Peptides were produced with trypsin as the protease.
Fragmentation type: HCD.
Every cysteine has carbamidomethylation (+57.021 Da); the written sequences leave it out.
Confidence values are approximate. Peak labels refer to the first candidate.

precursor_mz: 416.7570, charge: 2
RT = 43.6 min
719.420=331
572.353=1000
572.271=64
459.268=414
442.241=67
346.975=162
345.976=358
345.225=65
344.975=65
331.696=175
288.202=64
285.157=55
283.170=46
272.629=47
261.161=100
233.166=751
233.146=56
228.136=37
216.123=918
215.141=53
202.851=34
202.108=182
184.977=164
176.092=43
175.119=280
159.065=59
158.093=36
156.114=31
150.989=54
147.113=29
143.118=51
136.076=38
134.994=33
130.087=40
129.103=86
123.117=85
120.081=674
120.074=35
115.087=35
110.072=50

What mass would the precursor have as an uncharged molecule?
Applying (m/z − 1.00728) × 2 yields 831.499 Da.

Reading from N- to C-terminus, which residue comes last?
That is arginine (R).

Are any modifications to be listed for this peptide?
No.

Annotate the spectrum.
175.119 (y1); 288.202 (y2); 345.225 (y3); 459.268 (y4); 572.353 (y5); 719.420 (y6); 261.161 (b2); 158.093 (y1-NH3); 442.241 (y4-NH3); 233.166 (a2); 228.136 (IN internal); 285.157 (ING internal); 120.081 (imm(F))

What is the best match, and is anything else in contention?
LFINGLR
Confidence in the match: strong